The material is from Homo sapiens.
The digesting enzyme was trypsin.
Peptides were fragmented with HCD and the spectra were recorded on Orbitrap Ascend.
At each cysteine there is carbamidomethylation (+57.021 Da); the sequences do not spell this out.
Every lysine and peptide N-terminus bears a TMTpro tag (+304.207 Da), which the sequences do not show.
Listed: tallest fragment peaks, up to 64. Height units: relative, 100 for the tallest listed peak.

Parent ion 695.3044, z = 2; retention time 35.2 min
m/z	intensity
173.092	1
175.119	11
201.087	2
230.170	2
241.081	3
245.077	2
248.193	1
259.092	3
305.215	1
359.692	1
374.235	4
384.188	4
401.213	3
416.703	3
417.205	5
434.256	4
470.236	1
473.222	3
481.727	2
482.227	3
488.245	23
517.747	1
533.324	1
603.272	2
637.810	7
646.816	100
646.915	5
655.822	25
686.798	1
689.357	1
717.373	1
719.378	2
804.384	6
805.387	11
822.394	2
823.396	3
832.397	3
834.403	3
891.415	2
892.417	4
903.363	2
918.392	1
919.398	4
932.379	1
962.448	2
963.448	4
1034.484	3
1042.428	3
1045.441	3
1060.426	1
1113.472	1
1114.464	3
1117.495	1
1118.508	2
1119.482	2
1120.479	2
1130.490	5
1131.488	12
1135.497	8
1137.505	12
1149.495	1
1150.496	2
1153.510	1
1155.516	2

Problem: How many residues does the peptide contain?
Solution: 8 amino acid residues.

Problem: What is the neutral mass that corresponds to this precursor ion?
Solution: 1388.594 Da, where the mass equals 2 times (m/z − 1.00728).

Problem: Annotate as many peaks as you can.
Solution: {"175.119": "y1", "305.215": "cleaved tag", "384.188": "y3-NH3", "401.213": "y3", "470.236": "y4-H2O", "488.245": "y4", "603.272": "y5", "689.357": "b3-H3PO4", "804.384": "b4-H3PO4", "891.415": "b5-H3PO4", "918.392": "y7"}

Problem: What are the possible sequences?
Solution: {"S[+79.9663]WEDSPER": "99%"}

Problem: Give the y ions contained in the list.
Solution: y1, y3, y4, y5 and y7.

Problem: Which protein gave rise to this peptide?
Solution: Tight junction protein 2 (TJP2, Q9UDY2), residues 170 to 177.

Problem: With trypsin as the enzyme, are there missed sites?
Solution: No missed cleavages.

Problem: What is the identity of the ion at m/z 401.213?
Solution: Assignment for m/z 401.213: y3, i.e. the last 3 residues (PER), charge 1+.